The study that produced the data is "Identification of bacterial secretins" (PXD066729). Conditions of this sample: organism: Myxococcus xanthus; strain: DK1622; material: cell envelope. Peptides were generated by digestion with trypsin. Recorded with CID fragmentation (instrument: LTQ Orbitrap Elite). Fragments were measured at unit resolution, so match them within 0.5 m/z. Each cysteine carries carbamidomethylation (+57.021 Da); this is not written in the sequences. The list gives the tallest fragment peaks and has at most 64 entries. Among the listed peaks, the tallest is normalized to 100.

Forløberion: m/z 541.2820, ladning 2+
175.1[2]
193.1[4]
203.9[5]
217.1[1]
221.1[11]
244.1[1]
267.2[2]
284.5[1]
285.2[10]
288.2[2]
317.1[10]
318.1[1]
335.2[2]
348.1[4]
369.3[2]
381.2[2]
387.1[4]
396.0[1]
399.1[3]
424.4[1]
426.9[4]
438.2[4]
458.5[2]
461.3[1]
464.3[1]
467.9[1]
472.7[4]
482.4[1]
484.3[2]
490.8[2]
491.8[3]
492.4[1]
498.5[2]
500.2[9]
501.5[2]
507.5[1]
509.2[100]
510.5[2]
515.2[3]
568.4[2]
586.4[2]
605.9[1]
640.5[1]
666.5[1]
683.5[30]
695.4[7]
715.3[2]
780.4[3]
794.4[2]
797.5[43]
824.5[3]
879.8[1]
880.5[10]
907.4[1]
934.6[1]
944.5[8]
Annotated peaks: [(267.2, "b_2-H2O"), (285.2, "b_2"), (381.2, "b_3-H2O"), (387.1, "y_3"), (399.1, "b_3"), (472.7, "y_8(2+)"), (515.2, "y_4"), (568.4, "y_5-H2O"), (683.5, "y_6"), (695.4, "b_6"), (780.4, "y_7-NH3"), (797.5, "y_7"), (944.5, "y_8")]
Leading candidate: HM[Oxidation]NPAQVLR
Confidence: 0.99
Intensity explained: 36%
Backbone bonds with an ion: 5 of 8
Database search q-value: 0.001
Protein match: Putative K(+)-stimulated pyrophosphate-energized sodium pump (hppA, Q1DBQ0)